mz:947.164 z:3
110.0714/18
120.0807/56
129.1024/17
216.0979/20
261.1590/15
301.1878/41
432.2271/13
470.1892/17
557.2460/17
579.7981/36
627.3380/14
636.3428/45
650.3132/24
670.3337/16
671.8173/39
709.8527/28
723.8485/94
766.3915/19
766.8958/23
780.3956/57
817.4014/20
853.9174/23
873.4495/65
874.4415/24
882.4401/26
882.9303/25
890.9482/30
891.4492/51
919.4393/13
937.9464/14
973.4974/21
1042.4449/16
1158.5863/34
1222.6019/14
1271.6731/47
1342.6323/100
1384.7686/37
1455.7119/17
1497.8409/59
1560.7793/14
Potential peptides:
1. FLGSGPRSGLGELILPENEPGSSIMPGK [90%]
Mods: none; Molecular formula: C125H203N33O40S; Backbone bonds with an ion: 8 of 27; Measured neutral mass: 2838.470 Da; Stretches of unproven order: F1-L2, G3-E12, P16-E19, P20-I24, P26-K28
Ions assigned: 120.0807 (Imm-F) | 129.1024 (y1-H2O) | 261.1590 (b2) | 301.1878 (y3) | 432.2271 (y4) | 470.1892 (internal PENE) | 579.7981 (b12 2+) | 627.3380 (b13-H2O 2+) | 636.3428 (b13 2+) | 671.8173 (y13 2+) | 873.4495 (y9) | 1158.5863 (b12) | 1271.6731 (b13) | 1342.6323 (y13) | 1384.7686 (b14) | 1455.7119 (y14) | 1497.8409 (b15)

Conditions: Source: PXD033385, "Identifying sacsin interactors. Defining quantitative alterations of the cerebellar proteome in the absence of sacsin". Species listed for the study: Homo sapiens and Mus musculus. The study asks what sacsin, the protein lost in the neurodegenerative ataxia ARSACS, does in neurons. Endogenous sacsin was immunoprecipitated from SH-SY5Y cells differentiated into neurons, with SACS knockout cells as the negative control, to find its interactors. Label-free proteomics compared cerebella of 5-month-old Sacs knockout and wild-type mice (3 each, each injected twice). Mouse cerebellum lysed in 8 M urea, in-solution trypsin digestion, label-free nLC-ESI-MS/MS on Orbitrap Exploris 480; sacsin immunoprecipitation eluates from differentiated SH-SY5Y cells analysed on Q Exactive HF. Sample conditions: strain: C57BL/6; material: cerebellum; genotype: wild type; extract: whole tissue lysate (8 M urea); method: Orbitrap Exploris 480. The proteins underwent trypsin digestion. Fragmentation type: HCD.